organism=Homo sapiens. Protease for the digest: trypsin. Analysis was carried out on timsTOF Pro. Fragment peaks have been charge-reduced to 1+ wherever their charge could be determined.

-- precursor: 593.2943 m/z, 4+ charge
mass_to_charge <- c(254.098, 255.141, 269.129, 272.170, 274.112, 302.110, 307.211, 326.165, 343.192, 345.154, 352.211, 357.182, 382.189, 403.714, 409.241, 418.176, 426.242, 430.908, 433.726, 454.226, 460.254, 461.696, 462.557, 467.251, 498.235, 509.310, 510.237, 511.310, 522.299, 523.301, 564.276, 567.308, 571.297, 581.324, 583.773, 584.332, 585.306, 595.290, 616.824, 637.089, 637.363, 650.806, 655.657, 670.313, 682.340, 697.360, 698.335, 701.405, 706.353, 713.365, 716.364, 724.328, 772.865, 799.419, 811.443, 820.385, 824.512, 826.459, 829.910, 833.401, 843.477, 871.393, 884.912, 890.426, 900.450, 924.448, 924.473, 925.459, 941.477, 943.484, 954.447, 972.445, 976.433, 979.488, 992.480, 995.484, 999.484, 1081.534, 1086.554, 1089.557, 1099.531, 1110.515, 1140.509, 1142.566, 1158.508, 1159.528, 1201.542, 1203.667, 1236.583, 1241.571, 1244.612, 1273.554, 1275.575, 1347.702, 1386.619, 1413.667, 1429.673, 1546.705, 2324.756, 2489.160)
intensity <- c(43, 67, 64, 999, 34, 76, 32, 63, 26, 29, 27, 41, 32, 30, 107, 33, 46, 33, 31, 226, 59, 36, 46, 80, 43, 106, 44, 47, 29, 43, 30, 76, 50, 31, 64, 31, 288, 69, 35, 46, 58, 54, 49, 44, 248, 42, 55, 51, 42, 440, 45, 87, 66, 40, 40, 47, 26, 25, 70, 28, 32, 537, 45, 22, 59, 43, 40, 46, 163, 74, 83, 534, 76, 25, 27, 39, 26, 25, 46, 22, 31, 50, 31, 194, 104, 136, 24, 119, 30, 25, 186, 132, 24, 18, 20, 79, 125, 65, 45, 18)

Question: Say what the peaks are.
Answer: y2 = 272.170; y7^2+ = 433.726; y8 = 995.484; y9 = 1142.566; y11 = 1429.673; y12^2+ = 772.865; b5 = 585.306; b6 = 713.365; b6^2+ = 357.182; b7 = 826.459; b8 = 941.477; b9^2+ = 564.276; b16^2+ = 992.480; y2-NH3 = 255.141; y11-H2O^2+ = 706.353; y13-H2O^2+ = 820.385; y14-NH3^2+ = 884.912; b8-NH3 = 924.448; b9-NH3 = 1110.515; internal PDLQ = 454.226; internal PDLQL = 567.308; internal PDLQLD = 682.340; b8-NH3 M+1 = 925.459

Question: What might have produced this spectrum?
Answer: KMPDLQLDWTFEEPPRDPR
Confidence: confident

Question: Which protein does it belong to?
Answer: Vinexin (SORBS3, O60504), residues 157 to 175.

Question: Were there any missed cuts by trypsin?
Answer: Number missed: 2, directly after K1 and R16.

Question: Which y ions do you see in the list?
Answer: y2, y7, y8, y9, y11 and y12.